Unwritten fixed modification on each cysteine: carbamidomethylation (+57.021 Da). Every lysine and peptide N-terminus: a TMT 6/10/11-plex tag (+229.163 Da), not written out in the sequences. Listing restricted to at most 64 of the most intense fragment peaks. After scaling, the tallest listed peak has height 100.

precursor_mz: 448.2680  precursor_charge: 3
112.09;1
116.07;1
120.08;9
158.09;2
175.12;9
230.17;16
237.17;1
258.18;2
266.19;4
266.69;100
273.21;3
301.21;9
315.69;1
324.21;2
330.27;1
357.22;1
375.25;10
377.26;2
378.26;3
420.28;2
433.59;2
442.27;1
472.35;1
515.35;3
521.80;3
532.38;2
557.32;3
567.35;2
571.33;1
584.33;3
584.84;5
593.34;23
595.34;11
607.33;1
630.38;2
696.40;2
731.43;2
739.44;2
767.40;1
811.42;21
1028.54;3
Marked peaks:
175.12  y1
532.38  y2
266.69  y2 2+
324.21  y3 2+
521.80  y6 2+
301.21  b1
595.34  b3
696.40  b4
811.42  b5
158.09  y1-NH3
515.35  y2-NH3
258.18  y2-NH3 2+
630.38  y3-NH3
315.69  y3-NH3 2+
731.43  y4-NH3
273.21  a1
420.28  a2
567.35  a3
442.27  precursor-H2O 3+
112.09  Imm-R-NH3
120.08  Imm-F
230.17  intact tag
Possible identities:
* AFFTDKR - 0.98
Mods: only the fixed ones
Protein: Uncharacterized protein (CHLRE_07g349200v5, A0A2K3DL49)
Measured neutral mass: 1341.782 Da
Order not fixed by the main ion series: none

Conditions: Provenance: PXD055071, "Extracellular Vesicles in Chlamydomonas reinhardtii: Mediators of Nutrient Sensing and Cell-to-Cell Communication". The sample comes from Chlamydomonas reinhardtii. Experimental condition: material: extracellular vesicles from culture medium. The protease here was trypsin. Acquisition details: instrument Orbitrap Fusion, fragmentation HCD.